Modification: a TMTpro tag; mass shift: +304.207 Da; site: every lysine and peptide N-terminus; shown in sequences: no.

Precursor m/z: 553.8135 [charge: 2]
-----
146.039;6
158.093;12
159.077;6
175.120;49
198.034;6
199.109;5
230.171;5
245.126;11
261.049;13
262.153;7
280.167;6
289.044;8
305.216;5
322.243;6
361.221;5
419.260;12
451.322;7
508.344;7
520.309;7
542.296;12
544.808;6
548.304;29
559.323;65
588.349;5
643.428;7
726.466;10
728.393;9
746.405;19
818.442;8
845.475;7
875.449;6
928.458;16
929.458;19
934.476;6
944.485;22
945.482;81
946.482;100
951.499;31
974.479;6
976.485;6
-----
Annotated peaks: y1-NH3 = 158.093 | y1 = 175.120 | y2-NH3 = 245.126 | y2 = 262.153 | y5²⁺ = 280.167 | whole tag = 305.216 | y3 = 361.221 | b1 = 419.260 | a2 = 520.309 | y5-NH3 = 542.296 | precursor-H2O²⁺ = 544.808 | b2 = 548.304 | y5 = 559.323 | b4-H2O = 728.393 | b4 = 746.405 | b5 = 845.475
Possible sequences:
- NEPTVSR	likely, 75%

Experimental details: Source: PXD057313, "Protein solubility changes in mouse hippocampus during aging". The sample under study is from Mus musculus. Sample details: run type: fraction series; material: hippocampus; fraction: 20. enzyme=trypsin. These are HCD spectra acquired on Orbitrap Exploris 480.